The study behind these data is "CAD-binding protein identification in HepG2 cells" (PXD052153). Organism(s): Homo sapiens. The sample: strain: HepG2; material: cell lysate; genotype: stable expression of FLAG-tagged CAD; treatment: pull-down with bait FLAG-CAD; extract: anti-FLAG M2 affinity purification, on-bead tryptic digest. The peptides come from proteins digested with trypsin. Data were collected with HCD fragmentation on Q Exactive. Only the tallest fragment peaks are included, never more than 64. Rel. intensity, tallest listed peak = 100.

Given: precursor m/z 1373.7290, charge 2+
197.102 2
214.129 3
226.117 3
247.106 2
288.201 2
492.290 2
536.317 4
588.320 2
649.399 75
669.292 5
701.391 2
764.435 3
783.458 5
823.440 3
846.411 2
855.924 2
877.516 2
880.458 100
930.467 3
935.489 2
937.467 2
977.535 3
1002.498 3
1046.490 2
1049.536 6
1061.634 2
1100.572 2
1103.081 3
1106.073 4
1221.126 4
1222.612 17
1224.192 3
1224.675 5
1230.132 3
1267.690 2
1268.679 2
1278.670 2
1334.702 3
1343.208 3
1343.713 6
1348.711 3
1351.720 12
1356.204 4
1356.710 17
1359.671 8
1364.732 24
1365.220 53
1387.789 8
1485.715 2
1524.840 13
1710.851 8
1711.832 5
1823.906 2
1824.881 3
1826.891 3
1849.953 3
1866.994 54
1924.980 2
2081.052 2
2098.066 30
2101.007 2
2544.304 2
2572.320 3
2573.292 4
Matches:
1) [Carbamidomethyl]-RPVINAGDGVGEHPTQALLDIFTIR	more likely than not, 80%
Measured neutral mass: 2745.443 Da
Identified fragments: 288.201 (y(2)+), 536.317 (y(4)+), 649.399 (y(5)+), 764.435 (y(6)+), 877.516 (y(7)+), 1061.634 (y(9)+), 1387.789 (y(12)+), 1524.840 (y(13)+), 1866.994 (y(17)+), 214.129 (b(1)+), 880.458 (b(8)+), 937.467 (b(9)+), 1222.612 (b(12)+), 1359.671 (b(13)+), 935.489 (b(18)++), 2098.066 (b(20)+), 1049.536 (b(20)++), 1106.073 (b(21)++), 1230.132 (b(23)++), 2572.320 (b(24)+), 1849.953 (y(17)-NH3+), 2081.052 (b(20)-NH3+), 1221.126 (b(23)-H2O++), 1364.732 (precursor-H2O++), 1365.220 (precursor-NH3++)